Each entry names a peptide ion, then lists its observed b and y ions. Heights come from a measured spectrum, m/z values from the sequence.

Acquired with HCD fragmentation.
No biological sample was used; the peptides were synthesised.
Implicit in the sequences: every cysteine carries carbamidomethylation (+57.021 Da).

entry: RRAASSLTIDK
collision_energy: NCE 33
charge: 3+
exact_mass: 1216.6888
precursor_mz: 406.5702
MZ: [147.11, 262.14, 271.66, 315.18, 371.72, 375.22, 422.24, 476.27, 478.79, 536.30, 629.35, 742.43, 843.48]
RelativeIntensity: [44.9, 36.5, 2.9, 29.4, 43.4, 4.7, 100.0, 6.8, 14.6, 62.9, 4.0, 6.5, 3.8]
label: ["y1", "y2", "b5++", "b6++", "b7++", "y3", "b8++", "y4", "b9++", "b10++", "b6", "b7", "b8"]

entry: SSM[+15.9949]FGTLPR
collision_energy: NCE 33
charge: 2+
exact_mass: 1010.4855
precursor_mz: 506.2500
MZ: [175.07, 175.12, 272.17, 322.11, 345.70, 385.26, 419.22, 462.73, 469.18, 486.30, 526.20, 543.32, 627.24, 690.39, 837.43, 924.46]
RelativeIntensity: [6.9, 6.1, 26.4, 12.8, 0.4, 11.9, 5.5, 0.9, 0.7, 17.8, 0.4, 94.3, 0.4, 100.0, 8.5, 0.4]
label: ["b2", "y1", "y2", "b3", "y6++", "y3", "y7++", "y8++", "b4", "y4", "b5", "y5", "b6", "y6", "y7", "y8"]

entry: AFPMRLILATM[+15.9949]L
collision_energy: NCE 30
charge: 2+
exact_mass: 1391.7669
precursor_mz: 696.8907
MZ: [132.10, 219.11, 279.14, 380.18, 451.22, 471.78, 564.31, 587.84, 603.31, 716.39, 829.48, 942.56, 1013.60, 1114.64, 1174.67]
RelativeIntensity: [22.5, 35.4, 100.0, 63.4, 15.1, 11.2, 17.0, 31.0, 9.0, 11.9, 53.2, 66.1, 72.4, 34.1, 60.7]
label: ["y1", "b2", "y2", "y3", "y4", "b8++", "y5", "y10++", "b5", "b6", "b7", "b8", "b9", "b10", "y10"]

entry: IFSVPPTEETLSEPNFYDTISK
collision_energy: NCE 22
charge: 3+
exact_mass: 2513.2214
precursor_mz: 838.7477
MZ: [147.11, 261.16, 348.19, 447.26, 542.77, 726.37, 1034.49, 1084.53, 1127.54, 1300.61]
RelativeIntensity: [5.2, 42.3, 22.2, 23.9, 72.1, 13.3, 100.0, 54.1, 12.1, 16.4]
label: ["y1", "b2", "b3", "b4", "y9++", "y6", "y18++", "y9", "y20++", "y11"]